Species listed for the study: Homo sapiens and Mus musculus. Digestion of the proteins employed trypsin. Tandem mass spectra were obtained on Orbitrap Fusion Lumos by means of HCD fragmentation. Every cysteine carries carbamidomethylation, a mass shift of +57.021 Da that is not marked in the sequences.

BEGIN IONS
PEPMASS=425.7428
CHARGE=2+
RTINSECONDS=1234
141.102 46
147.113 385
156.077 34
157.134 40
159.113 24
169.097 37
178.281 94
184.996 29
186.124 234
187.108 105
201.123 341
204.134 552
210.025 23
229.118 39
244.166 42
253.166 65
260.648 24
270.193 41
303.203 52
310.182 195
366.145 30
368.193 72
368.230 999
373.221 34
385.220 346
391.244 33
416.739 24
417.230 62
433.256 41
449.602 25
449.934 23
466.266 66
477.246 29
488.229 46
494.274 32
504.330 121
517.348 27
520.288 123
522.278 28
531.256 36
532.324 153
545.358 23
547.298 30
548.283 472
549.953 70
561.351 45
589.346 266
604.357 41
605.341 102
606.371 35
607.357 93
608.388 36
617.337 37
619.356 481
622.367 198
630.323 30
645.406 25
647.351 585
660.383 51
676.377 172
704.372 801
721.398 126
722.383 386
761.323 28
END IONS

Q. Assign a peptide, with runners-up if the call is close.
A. DLRYVGK
Posterior probability: 0.99

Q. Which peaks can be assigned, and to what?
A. y1 = 147.113, y2-18 = 186.124, y2-17 = 187.108, a2 = 201.123, y2 = 204.134, b2 = 229.118, int LR = 270.193, y3 = 303.203, b3-17 = 368.193, y6(2+) = 368.230, b3 = 385.220, prec-18(2+) = 416.739, prec-17(2+) = 417.230, int LRY = 433.256, y4 = 466.266, a4 = 520.288, b4-17 = 531.256, int LRYV = 532.324, b4 = 548.283, y5-17 = 605.341, a5 = 619.356, y5 = 622.367, b5-17 = 630.323, b5 = 647.351, a6 = 676.377, b6 = 704.372

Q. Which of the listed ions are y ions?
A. y1, y2, y3, y4, y5 and y6.

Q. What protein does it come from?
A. G patch domain-containing protein 1 (GPATCH1, Q9BRR8, Homo sapiens), residues 338 to 344; the same sequence is also encoded elsewhere (other genes: 1).